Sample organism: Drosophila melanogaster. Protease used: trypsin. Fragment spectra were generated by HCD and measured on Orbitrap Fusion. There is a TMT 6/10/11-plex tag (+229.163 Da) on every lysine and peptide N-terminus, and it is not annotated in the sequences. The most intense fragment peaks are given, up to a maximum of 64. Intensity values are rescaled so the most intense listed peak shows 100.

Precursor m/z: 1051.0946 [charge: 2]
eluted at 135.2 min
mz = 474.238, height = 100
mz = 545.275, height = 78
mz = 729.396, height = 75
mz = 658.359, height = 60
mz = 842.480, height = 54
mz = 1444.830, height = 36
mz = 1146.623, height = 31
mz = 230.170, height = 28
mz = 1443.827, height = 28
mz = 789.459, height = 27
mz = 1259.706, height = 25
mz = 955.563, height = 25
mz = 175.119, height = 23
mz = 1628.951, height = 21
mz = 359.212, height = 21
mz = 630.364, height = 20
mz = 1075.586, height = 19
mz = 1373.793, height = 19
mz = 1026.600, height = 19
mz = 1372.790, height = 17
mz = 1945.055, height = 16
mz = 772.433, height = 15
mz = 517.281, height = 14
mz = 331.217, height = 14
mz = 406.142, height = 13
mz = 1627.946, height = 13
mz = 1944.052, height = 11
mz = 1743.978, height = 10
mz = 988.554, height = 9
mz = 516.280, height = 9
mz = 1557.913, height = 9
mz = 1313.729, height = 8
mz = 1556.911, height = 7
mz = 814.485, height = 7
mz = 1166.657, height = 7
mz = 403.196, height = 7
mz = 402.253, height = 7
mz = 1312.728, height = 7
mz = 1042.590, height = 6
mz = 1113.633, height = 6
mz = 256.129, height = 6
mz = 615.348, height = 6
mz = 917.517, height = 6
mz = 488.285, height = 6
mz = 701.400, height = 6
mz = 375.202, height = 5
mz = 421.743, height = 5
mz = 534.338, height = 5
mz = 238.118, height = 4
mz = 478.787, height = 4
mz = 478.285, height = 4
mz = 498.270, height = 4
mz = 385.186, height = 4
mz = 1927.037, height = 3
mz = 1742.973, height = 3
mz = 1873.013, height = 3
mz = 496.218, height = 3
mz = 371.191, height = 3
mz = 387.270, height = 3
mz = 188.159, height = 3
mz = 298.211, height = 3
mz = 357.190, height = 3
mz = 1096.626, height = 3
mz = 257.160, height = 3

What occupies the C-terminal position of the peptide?
The residue is arginine (R).

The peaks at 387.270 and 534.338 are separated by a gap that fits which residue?
The spacing of 147.068 matches phenylalanine (F), whose residue mass is 147.068.

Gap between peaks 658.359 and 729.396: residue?
For a gap of 71.037, the match is alanine (A), with residue mass 71.037.

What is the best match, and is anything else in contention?
EDAIALLASAQPGTFLVR
Conf.: confident, 99%

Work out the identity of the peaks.
175.119	y1
230.170	whole tag
238.118	int(PGT-H2O)
256.129	int(PGT)
257.160	y2-NH3
298.211	int(IAL)
331.217	a1
359.212	b1
371.191	int(DAIA)
387.270	y3
403.196	int(PGTF)
474.238	b2
516.280	int(PGTFL)
517.281	a3
534.338	y4
545.275	b3
615.348	int(PGTFLV)
630.364	a4
658.359	b4
701.400	a5
729.396	b5
772.433	y7-NH3
789.459	y7
814.485	y16²⁺
842.480	b6
917.517	y8
955.563	b7
988.554	y9
1026.600	b8
1075.586	y10
1113.633	b9
1146.623	y11
1166.657	b10-H2O
1259.706	y12
1312.728	b11
1313.729	b11 13C
1372.790	y13
1373.793	y13 13C
1443.827	y14
1444.830	y14 13C
1556.911	y15
1557.913	y15 13C
1627.946	y16
1628.951	y16 13C
1742.973	y17

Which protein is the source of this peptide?
Blistery, isoform A (by, Q9VHC3), residues 466 to 483 (not unique: other genes encoding it, 1).

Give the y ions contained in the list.
y1, y3, y4, y7, y8, y9, y10, y11, y12, y13, y14, y15, y16 and y17.

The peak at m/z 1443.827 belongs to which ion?
m/z 1443.827: y14, the last 14 residues (ALLASAQPGTFLVR), charge 1+.